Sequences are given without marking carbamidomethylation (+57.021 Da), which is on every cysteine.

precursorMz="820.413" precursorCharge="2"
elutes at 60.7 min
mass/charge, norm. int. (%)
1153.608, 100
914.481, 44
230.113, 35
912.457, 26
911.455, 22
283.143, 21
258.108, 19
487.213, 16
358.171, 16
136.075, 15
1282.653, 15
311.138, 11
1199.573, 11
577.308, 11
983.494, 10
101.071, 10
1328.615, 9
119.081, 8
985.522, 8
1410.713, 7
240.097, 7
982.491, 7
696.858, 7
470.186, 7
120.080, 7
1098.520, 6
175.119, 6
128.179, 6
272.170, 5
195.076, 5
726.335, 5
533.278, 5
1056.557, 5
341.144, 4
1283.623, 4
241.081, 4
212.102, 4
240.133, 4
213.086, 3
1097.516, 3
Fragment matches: immonium Q 101.071, y_1 175.119, b_2-H2O 212.102, b_2-NH3 213.086, b_2 230.113, int(QE-H2O) 240.097, int(PAA) 240.133, int(QE) 258.108, b_3-NH3 341.144, b_3 358.171, b_4-NH3 470.186, b_4 487.213, y_4 533.278, y_11++ 577.308, y_13-H2O++ 696.858, b_7 726.335, y_8 914.481, y_9 985.522, y_10 1056.557, y_11 1153.608, y_12 1282.653, y_13 1410.713
First choice: TQQEPAAPANVWTAR
Conf.: 99%
Elemental formula: C71H110N22O23
Theoretical neutral mass: 1638.8114 Da
Backbone bonds with an ion: 8 of 14
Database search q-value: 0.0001
From protein: Uncharacterized protein (AXG93_2584s1480, A0A176VGN8)
Position in protein: 261-275
Measured neutral mass: 1638.811 Da
Residues whose order the peaks leave open: T1-Q2, P8-V11, W12-A14

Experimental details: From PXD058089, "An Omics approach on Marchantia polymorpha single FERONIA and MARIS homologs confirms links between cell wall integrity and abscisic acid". The biological material was derived from Marchantia polymorpha. Sample details: run type: fraction series; material: thallus with rhizoids; pooled conditions: Tak-1, Tak-2, Mpfer-1, Mpmri-1; extract: strong cation exchange fractionation; fraction: SCX fraction 6. Proteolysis was carried out with trypsin. Data were collected with HCD fragmentation on Q Exactive Plus.